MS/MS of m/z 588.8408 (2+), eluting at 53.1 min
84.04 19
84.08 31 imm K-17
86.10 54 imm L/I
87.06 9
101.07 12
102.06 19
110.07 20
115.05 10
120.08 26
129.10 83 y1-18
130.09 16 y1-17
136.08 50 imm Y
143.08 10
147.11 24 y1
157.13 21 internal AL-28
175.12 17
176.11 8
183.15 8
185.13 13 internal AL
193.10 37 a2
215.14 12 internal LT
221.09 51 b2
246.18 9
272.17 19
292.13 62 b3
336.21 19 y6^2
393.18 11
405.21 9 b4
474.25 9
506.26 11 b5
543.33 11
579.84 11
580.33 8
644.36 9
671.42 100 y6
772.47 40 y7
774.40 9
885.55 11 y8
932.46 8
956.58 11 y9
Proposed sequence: GYALTPGLTRK (99%)
Chemical formula: C53H89N15O15 | Error: +0.7 ppm | Backbone bonds with an ion: 5 of 10 | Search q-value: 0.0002 | Order not shown by the fragments: G1-Y2, P6-R10

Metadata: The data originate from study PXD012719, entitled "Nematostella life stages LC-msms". The sample originates from Nematostella vectensis. Protein cleavage by trypsin. Acquisition details: instrument Q Exactive, fragmentation HCD.